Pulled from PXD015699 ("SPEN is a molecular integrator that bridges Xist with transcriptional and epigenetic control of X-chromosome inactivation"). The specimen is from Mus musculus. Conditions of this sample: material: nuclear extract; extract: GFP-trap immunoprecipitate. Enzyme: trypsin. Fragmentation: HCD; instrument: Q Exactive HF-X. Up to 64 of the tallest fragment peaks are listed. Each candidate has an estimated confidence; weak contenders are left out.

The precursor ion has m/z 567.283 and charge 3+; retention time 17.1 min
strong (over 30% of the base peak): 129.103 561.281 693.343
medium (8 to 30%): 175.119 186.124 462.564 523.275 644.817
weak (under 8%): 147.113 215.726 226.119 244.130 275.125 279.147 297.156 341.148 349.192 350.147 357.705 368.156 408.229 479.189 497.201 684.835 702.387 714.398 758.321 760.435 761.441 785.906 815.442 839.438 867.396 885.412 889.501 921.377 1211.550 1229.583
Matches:
  EGKPQDTETPGQTRR - confident
Chemical formula: C68H114N24O27
Calculated mass: 1698.8285 Da
Share of listed intensity explained: 63%
Measured neutral mass: 1698.827 Da
Order not shown by the fragments: G2-K3, Q5-D6, T7-E8, P10-R14
Fragment annotation: y1 175.119, y6 714.398, y6^2 357.705, y7 815.442, y7^2 408.229, y9^2 523.275, y11^2 644.817, y12^2 693.343, y12^3 462.564, y14^2 785.906, y6-NH3^2 349.192, y12-NH3^2 684.835, b3-H2O 297.156, b8-H2O 867.396, precursor-H2O^3 561.281, internal-GK 186.124, internal-PQ 226.119, internal-PQD 341.148